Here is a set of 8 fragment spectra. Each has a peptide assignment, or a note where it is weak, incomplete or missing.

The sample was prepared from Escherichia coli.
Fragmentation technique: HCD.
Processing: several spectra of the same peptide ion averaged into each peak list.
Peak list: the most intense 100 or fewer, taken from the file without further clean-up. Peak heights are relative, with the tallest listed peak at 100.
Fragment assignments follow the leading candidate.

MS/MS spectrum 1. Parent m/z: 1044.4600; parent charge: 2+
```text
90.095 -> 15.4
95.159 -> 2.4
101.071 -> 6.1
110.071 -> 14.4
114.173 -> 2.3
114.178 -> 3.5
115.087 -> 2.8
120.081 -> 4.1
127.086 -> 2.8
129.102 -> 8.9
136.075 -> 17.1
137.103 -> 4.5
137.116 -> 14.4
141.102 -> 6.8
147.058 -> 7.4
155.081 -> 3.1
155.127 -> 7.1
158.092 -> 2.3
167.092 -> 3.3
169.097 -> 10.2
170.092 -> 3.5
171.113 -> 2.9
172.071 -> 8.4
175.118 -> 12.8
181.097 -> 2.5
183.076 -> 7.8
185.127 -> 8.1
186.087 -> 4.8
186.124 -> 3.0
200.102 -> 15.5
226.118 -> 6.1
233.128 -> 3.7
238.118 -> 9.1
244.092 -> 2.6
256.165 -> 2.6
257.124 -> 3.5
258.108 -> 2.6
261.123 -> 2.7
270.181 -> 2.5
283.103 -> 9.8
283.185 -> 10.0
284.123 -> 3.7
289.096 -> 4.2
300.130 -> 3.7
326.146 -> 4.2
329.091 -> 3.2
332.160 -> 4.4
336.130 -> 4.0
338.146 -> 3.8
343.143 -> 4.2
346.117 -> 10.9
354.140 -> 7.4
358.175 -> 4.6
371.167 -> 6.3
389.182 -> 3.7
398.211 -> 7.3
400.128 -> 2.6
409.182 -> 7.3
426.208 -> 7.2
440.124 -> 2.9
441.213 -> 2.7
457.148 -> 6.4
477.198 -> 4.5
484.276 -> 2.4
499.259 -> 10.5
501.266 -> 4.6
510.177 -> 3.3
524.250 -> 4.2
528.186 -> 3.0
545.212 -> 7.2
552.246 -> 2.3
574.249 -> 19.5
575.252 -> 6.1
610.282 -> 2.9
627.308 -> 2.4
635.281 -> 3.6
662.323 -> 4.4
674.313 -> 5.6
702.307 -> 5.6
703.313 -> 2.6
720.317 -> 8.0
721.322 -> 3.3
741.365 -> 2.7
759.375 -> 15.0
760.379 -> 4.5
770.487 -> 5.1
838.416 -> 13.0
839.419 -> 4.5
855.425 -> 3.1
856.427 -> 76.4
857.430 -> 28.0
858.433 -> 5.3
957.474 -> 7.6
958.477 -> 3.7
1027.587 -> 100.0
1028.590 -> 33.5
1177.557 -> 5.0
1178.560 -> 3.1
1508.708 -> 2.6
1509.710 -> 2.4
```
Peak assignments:
101.071 → imm Q
136.075 → imm Y
183.076 → b2-NH3
200.102 → b2
257.124 → b3
354.140 → b4-NH3
371.167 → b4
528.186 → b5-NH3
545.212 → b5
Candidates: {"AQGNM(+43.01)PAYGYTPPYTDGAK(+43.01)": "about even"}

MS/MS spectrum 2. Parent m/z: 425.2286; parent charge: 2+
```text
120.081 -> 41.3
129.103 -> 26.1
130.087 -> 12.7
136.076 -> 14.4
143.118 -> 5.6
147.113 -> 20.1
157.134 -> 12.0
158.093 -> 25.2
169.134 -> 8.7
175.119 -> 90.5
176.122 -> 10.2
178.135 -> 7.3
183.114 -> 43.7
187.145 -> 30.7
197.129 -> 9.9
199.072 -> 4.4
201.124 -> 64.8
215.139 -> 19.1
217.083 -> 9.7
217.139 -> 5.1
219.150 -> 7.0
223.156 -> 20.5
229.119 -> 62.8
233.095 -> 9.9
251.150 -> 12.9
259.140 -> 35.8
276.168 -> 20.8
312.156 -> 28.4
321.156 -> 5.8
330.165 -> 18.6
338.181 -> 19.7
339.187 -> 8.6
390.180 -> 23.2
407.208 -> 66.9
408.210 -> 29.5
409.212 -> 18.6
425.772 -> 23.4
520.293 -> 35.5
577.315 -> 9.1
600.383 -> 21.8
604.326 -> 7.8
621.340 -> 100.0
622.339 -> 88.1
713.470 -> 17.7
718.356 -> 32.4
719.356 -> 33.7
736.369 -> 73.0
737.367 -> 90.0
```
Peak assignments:
158.093 → y1-NH3
175.119 → y1
176.122 → y1 13C
187.145 → internal TL-CO
197.129 → internal TL-H2O
199.072 → internal DT-H2O
201.124 → a2
215.139 → internal TL
217.083 → internal DT
229.119 → b2
233.095 → internal MT
259.140 → y2-NH3
276.168 → y2
312.156 → b3-H2O
330.165 → b3
390.180 → y3-NH3
407.208 → y3
408.210 → y3 13C
520.293 → y4
621.340 → y5
718.356 → y6-H2O
736.369 → y6
Candidates: {"IDTLMTR": "almost certain"}

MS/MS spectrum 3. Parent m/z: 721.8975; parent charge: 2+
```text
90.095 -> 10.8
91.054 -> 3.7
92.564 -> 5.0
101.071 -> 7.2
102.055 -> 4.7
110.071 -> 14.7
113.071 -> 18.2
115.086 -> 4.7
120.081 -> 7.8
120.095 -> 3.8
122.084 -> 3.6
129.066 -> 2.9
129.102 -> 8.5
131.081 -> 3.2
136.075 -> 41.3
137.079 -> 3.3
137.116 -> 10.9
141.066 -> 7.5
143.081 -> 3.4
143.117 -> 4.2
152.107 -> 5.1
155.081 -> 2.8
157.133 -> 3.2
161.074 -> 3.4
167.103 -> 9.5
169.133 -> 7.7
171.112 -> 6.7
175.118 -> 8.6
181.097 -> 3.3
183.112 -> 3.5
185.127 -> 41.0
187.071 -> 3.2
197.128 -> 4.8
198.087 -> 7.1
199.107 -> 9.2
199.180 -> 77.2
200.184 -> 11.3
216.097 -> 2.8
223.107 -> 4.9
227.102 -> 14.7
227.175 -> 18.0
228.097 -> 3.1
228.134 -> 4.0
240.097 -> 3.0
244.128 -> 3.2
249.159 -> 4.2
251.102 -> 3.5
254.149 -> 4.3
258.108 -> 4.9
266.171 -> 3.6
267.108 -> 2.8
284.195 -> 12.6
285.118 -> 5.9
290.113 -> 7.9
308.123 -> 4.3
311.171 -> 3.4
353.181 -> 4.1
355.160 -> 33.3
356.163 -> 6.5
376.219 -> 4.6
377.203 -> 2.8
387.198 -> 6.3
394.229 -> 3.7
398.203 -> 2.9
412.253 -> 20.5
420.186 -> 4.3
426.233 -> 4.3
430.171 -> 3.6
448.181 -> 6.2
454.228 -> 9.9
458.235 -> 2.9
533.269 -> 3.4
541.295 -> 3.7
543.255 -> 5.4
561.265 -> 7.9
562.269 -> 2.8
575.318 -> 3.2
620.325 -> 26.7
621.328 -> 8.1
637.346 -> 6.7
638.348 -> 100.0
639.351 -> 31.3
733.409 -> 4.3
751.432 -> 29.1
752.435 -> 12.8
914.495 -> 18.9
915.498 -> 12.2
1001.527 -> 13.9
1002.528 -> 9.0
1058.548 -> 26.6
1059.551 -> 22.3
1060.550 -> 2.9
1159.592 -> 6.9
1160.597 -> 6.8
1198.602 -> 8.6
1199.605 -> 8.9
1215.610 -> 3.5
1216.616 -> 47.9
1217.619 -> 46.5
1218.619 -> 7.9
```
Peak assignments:
101.071 → imm Q
102.055 → imm E
136.075 → imm Y
137.079 → imm Y 13C
143.117 → internal IG-CO
171.112 → internal IG
185.127 → y1
198.087 → internal GTG-H2O
199.107 → internal PE-CO
199.180 → a2
200.184 → a2 13C
216.097 → internal GTG
223.107 → internal SY-CO
227.102 → internal PE
227.175 → b2
228.134 → internal QV
240.097 → internal EQ-H2O
251.102 → internal SY
258.108 → internal EQ
284.195 → b3
290.113 → internal GSY-H2O
308.123 → internal GSY
355.160 → internal PEQ
356.163 → internal PEQ 13C
376.219 → y6++
412.253 → y3
454.228 → internal PEQV
541.295 → y4
638.348 → y5
639.351 → y5 13C
751.432 → y6
752.435 → y6 13C
914.495 → y7
915.498 → y7 13C
1001.527 → y8
1002.528 → y8 13C
1058.548 → y9
1059.551 → y9 13C
1060.550 → y9 13C2
1159.592 → b11
1160.597 → b11 13C
1198.602 → y11-H2O
1199.605 → y11-H2O 13C
1216.616 → y11
1217.619 → y11 13C
1218.619 → y11 13C2
Candidates: {"IIGTGSYLPEQVR(+10.01)": "almost certain"}

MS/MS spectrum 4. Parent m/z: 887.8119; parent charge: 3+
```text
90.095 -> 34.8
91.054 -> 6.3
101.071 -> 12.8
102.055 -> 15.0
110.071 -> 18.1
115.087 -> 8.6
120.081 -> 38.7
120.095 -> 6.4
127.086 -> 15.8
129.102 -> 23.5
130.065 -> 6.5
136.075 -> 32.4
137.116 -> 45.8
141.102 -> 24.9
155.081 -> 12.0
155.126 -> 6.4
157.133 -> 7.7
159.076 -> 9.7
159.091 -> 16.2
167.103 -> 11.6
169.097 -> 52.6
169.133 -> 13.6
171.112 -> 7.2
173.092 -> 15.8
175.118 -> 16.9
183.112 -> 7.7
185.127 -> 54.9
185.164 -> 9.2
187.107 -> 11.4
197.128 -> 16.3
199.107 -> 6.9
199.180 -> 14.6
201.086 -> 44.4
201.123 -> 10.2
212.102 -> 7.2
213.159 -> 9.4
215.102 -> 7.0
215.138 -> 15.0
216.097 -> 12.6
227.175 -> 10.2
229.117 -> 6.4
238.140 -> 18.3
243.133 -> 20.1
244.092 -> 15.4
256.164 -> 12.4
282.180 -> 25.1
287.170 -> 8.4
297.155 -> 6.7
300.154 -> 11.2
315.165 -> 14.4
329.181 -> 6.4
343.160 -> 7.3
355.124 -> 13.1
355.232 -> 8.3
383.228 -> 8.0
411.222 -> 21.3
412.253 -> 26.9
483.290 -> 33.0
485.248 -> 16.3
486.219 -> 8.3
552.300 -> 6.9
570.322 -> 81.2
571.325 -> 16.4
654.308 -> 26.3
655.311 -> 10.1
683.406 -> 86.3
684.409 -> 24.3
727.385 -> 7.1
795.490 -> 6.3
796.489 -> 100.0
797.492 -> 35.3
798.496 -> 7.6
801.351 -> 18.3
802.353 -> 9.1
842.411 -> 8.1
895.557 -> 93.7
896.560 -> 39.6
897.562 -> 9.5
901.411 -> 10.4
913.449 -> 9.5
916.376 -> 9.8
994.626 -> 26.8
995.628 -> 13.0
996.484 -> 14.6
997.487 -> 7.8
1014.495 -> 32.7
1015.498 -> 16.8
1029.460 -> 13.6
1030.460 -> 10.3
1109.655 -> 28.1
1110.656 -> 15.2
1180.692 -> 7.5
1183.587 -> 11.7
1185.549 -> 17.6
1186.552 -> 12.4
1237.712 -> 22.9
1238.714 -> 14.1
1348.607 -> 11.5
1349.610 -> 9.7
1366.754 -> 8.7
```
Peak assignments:
102.055 → imm E
120.081 → imm F
141.102 → internal PA-CO
155.081 → internal AT-H2O
159.076 → internal SA
169.097 → internal PA
171.112 → internal VA
173.092 → internal AT
183.112 → internal IS-H2O
185.127 → y1
185.164 → internal VL-CO
187.107 → internal DV-CO
199.107 → internal TP
199.180 → internal LI-CO
201.123 → internal IS
213.159 → internal VL
215.102 → internal DV
215.138 → internal LE-CO
216.097 → internal SAG
227.175 → internal LI
243.133 → internal LE
244.092 → internal GAD
256.164 → y2
282.180 → internal PAL
300.154 → internal LEG
315.165 → internal SAGV
329.181 → internal ISAG
343.160 → internal GADV
355.232 → y3
383.228 → internal TPAL
411.222 → internal PALE
412.253 → y4
483.290 → y5
570.322 → y6
571.325 → y6 13C
683.406 → y7
684.409 → y7 13C
727.385 → b7
796.489 → y8
797.492 → y8 13C
798.496 → y8 13C2
842.411 → b8
895.557 → y9
896.560 → y9 13C
897.562 → y9 13C2
913.449 → b9
994.626 → y10
995.628 → y10 13C
996.484 → b10-H2O
997.487 → b10-H2O 13C
1014.495 → b10
1015.498 → b10 13C
1109.655 → y11
1110.656 → y11 13C
1180.692 → y12
1237.712 → y13
1238.714 → y13 13C
1366.754 → y14
Candidates: {"IK(+8.01)GFSGEDATPALEGADVVLISAGVAR(+10.01)": "almost certain"}

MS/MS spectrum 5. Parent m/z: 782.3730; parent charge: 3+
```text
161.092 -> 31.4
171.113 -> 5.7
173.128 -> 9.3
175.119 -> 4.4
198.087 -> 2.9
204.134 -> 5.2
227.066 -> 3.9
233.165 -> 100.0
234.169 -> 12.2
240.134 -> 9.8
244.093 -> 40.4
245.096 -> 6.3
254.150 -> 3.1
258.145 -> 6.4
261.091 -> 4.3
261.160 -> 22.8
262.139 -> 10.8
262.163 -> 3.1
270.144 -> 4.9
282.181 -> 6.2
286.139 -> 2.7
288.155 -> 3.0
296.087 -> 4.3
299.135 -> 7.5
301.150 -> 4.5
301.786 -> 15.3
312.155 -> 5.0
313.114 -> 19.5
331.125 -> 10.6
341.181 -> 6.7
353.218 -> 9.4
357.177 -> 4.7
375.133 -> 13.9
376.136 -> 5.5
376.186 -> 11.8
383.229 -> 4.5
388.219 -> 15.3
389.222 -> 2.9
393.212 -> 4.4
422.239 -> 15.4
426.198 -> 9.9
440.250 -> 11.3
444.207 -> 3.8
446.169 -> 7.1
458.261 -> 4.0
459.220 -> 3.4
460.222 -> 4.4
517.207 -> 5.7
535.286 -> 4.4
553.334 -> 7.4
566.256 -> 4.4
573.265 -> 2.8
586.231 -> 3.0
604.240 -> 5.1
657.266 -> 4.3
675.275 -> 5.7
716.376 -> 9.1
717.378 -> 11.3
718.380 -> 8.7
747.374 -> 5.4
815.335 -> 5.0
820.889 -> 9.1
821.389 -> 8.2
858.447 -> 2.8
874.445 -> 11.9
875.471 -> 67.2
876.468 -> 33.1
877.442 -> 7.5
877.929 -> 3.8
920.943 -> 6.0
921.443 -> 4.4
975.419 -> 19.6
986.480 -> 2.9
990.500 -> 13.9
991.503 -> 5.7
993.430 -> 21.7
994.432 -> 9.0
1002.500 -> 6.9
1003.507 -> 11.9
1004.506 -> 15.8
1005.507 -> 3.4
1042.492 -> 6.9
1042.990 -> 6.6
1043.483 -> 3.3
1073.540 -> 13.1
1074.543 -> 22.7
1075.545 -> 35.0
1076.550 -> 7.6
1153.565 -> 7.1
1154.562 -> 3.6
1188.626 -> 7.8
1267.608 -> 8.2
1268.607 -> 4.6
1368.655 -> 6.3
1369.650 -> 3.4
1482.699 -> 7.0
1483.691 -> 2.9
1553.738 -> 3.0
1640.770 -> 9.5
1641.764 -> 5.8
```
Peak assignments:
204.134 → y2
233.165 → a2
234.169 → a2 13C
261.160 → b2
262.163 → b2 13C
270.144 → internal SIS-H2O
288.155 → internal SIS
376.186 → b3
388.219 → y4
389.222 → y4 13C
535.286 → y5
820.889 → y15++
821.389 → y15++ 13C
858.447 → y8-NH3
875.471 → y8
876.468 → y8 13C
920.943 → y17++
921.443 → y17++ 13C
990.500 → y9
991.503 → y9 13C
1153.565 → y10
1154.562 → y10 13C
1267.608 → y11
1268.607 → y11 13C
1368.655 → y12
1369.650 → y12 13C
1482.699 → y13
1483.691 → y13 13C
1553.738 → y14
1640.770 → y15
1641.764 → y15 13C
Candidates: {"FIDQ(+0.98)SISANTNYDPSRFPSGK": "almost certain"}

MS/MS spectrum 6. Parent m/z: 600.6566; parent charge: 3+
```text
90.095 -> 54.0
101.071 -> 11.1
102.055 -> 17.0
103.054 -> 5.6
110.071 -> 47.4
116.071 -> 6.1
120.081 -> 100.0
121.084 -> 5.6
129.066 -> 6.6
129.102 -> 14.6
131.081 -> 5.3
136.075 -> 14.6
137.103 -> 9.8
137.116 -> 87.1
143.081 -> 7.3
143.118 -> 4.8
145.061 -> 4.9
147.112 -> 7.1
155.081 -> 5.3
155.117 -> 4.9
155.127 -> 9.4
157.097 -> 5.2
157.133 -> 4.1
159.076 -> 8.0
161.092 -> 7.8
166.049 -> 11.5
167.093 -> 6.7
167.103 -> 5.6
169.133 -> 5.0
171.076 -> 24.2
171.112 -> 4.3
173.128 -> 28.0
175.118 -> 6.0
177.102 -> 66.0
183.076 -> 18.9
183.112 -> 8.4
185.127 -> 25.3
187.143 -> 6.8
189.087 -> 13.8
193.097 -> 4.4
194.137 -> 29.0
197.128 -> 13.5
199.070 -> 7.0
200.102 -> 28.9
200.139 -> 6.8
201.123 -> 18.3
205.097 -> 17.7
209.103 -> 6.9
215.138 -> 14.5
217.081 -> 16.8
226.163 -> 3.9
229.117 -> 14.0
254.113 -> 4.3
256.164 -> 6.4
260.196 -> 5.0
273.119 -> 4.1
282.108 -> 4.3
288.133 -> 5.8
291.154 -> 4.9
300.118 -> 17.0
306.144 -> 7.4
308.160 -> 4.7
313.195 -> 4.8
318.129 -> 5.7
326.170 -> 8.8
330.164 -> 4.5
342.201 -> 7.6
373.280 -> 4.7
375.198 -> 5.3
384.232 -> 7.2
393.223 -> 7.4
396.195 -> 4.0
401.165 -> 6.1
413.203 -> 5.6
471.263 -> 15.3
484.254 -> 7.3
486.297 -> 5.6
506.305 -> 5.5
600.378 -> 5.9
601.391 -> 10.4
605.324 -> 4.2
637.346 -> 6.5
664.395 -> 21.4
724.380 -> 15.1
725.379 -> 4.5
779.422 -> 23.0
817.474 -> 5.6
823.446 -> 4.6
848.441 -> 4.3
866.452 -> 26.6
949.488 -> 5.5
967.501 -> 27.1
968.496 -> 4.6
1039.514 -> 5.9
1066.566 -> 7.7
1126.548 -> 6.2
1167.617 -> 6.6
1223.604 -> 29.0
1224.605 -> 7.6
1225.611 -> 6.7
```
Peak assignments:
101.071 → imm Q
102.055 → imm E
110.071 → imm H
183.076 → b2-NH3
185.127 → y1
200.102 → b2
256.164 → y2
393.223 → y3
506.305 → y4
637.346 → y5
724.380 → y6
725.379 → y6 13C
823.446 → y7
1039.514 → y9
1126.548 → y10
1223.604 → y11
1224.605 → y11 13C
1225.611 → y11 13C2
Candidates: {"AQIAGK(+8.01)PSSEVSMIHAR(+10.01)": "almost certain"}

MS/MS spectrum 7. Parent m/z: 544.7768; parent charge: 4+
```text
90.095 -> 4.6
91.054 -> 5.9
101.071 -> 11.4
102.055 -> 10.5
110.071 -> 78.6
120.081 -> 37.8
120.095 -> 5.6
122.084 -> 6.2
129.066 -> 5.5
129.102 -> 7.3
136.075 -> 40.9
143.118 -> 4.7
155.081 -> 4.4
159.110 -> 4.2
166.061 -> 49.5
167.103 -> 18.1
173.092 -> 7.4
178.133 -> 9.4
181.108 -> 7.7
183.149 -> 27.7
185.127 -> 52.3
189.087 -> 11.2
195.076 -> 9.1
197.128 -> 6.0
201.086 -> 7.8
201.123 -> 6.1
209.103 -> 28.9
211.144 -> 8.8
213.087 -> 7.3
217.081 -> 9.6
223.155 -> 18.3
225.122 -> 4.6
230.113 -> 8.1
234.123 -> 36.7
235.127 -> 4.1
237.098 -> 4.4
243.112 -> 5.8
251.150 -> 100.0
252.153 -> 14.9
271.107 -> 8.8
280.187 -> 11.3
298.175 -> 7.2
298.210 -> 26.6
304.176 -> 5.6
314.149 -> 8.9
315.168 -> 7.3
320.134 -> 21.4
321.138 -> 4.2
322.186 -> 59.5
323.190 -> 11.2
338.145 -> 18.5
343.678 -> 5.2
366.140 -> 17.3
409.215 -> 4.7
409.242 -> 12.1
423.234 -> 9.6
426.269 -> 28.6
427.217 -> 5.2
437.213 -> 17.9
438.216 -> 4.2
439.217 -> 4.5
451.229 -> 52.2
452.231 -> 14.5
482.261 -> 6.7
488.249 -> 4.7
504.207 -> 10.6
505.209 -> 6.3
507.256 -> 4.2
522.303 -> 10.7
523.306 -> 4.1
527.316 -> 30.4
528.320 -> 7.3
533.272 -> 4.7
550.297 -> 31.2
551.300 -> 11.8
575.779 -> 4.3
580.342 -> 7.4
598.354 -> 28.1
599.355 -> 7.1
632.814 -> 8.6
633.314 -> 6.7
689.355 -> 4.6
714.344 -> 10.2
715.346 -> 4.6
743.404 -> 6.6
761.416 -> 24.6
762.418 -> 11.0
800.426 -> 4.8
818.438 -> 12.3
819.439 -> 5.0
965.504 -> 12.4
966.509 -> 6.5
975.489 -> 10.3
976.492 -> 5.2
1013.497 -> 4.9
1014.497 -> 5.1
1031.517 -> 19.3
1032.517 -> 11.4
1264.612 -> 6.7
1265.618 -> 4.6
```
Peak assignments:
101.071 → imm Q
102.055 → imm E
110.071 → imm H
120.081 → imm F
136.075 → imm Y
223.155 → a2
251.150 → b2
252.153 → b2 13C
298.175 → internal PLS
304.176 → b3-H2O
315.168 → b6-H2O++
320.134 → internal HAE-H2O
321.138 → internal HAE-H2O 13C
322.186 → b3
323.190 → b3 13C
338.145 → internal HAE
423.234 → a4
427.217 → internal PLSE
437.213 → internal HAEV
438.216 → internal HAEV 13C
451.229 → b4
452.231 → b4 13C
522.303 → a5
523.306 → a5 13C
550.297 → b5
551.300 → b5 13C
Candidates: {"IHAEVPLSEM(+57.02)FGYATQLR(+57.02)": "about even"}

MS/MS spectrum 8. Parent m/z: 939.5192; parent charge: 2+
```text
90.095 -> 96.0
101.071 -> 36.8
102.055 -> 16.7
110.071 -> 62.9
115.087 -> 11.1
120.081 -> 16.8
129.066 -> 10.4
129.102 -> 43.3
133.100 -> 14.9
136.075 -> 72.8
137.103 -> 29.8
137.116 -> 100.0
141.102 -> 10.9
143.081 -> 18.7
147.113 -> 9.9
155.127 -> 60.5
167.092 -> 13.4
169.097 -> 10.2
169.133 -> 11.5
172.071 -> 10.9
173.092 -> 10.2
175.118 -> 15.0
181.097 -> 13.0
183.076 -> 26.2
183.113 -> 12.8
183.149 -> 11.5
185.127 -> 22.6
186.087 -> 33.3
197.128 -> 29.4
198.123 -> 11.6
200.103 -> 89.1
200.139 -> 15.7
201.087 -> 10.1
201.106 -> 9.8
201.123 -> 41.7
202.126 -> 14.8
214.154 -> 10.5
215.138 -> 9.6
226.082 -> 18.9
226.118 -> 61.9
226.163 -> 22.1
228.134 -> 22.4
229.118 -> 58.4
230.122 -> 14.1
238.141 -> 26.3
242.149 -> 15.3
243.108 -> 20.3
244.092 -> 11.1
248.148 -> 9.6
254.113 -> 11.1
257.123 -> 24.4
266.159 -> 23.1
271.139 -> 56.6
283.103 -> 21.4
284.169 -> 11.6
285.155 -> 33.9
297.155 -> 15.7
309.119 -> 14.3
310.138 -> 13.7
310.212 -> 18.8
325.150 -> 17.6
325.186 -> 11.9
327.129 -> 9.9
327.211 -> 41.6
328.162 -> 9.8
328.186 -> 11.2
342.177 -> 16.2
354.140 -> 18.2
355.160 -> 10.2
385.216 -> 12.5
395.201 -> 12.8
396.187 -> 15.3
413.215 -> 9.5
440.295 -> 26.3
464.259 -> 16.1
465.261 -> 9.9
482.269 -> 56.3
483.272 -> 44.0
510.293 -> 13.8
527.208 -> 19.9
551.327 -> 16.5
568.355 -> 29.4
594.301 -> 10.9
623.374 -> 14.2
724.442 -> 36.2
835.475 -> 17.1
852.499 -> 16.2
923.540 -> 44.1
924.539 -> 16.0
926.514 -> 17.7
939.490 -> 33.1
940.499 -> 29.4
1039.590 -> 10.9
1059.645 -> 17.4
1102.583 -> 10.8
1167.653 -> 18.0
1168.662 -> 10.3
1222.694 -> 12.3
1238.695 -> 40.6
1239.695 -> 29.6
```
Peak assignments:
101.071 → imm Q
136.075 → imm Y
137.116 → y1-H2O
155.127 → y1
183.076 → b2-NH3
200.103 → b2
201.106 → b2 13C
254.113 → b3-NH3
257.123 → internal AAN
266.159 → y2-NH3
271.139 → b3
325.150 → b4-NH3
328.162 → internal AAAN
342.177 → b4
385.216 → a5
395.201 → b5-H2O
396.187 → b5-NH3
413.215 → b5
926.514 → y7
1039.590 → y8
1167.653 → y9
1168.662 → y9 13C
1238.695 → y10
1239.695 → y10 13C
Candidates: {"AQAAANIAQLTVNR(+10.01)YQK(+8.01)": "almost certain"}